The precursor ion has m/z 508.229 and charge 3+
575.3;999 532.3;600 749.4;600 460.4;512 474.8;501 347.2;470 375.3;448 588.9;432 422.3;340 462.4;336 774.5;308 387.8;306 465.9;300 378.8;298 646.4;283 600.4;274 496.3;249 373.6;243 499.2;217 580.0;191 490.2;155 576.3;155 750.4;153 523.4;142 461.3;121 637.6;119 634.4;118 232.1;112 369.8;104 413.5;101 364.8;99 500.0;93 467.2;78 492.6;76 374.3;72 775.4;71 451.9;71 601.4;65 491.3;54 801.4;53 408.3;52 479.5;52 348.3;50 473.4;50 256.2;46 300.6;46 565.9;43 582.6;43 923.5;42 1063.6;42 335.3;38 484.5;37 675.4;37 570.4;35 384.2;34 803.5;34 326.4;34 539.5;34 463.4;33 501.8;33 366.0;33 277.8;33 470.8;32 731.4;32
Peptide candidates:
1. VRQDTC[+71.0371]C[+71.0371]DIDGR (99%)
Modified residues: propionamide on C6 and propionamide on C7 | Molecular formula: C58H99N21O23S2 | Calculated monoisotopic mass: 1521.6664 Da | Explained intensity: 78% | Bond coverage: 9 of 11 | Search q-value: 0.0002 | Stretches of unproven order: V1-R2, G11-R12
Peak assignments: 232.1 [y2] | 256.2 [b2] | 347.2 [y3] | 375.3 [y6++] | 378.8 [b6-H2O++] | 384.2 [b3] | 387.8 [b6++] | 460.4 [y4] | 461.3 [y4 iso1] | 462.4 [y7++] | 465.9 [b7-H2O++] | 474.8 [b7++] | 499.2 [b4] | 500.0 [b4 iso1] | 523.4 [b8-H2O++] | 532.3 [b8++] | 570.4 [y9++] | 575.3 [y5] | 576.3 [y5 iso1] | 580.0 [b9-H2O++] | 588.9 [b9++] | 600.4 [b5] | 601.4 [b5 iso1] | 634.4 [y10++] | 637.6 [b10-H2O++] | 646.4 [b10++] | 749.4 [y6] | 750.4 [y6 iso1] | 774.5 [b6] | 775.4 [b6 iso1] | 923.5 [y7] | 1063.6 [b8]

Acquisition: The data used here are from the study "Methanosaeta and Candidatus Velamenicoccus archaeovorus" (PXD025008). Sample conditions: run type: fraction series; organism: Methanosaeta and Candidatus Velamenicoccus archaeovorus (enrichment culture); material: cells; medium: methanogenic medium with limonene as carbon source; extract: 10 000 S pellet (10kS cells); fraction: gel slice 02. The peptides come from proteins digested with trypsin. The peptide ions were fragmented by CID; the mass spectrometer was LTQ Orbitrap Velos. The fragment scans are low resolution (about ±0.5 m/z).